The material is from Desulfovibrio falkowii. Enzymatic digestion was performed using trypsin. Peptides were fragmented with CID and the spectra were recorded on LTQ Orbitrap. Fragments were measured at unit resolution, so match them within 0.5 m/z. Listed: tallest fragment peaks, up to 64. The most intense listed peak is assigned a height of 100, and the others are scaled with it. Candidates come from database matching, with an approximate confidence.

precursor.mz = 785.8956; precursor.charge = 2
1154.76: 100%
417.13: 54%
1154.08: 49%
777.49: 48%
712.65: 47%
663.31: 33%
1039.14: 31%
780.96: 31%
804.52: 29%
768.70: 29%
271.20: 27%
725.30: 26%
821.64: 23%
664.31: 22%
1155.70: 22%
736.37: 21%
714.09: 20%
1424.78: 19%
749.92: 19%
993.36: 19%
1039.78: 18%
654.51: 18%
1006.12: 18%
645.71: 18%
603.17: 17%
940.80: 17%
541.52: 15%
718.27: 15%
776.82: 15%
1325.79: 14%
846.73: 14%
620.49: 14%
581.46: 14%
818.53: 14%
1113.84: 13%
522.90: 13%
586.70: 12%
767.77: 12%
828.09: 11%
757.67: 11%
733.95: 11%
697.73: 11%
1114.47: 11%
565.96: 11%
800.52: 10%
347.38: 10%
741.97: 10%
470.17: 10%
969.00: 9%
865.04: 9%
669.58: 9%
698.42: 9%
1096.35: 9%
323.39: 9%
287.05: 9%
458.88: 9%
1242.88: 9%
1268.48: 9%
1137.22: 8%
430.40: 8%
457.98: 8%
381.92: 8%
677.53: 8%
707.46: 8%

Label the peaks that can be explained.
y4 417.13, y6 603.17, b4 457.98, b7 725.30, b10 1039.14, b12 1268.48, b13 2+ 663.31, b14 1424.78, b14 2+ 712.65, y11-NH3 1096.35, b7-H2O 707.46, precursor-H2O 2+ 776.82

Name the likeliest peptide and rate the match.
ATREPVANEADNGVK
ID confidence: near certain
Alternative assignments: none

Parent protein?
Peptidyl-prolyl cis-trans isomerase (Defa_26560, A0ABQ0EBI6), residues 68 to 82.

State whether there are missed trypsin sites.
Yes, 1: after R3.

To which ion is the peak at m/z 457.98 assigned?
Ion b4 is the peak at m/z 457.98: the first 4 residues (ATRE), charge 1+.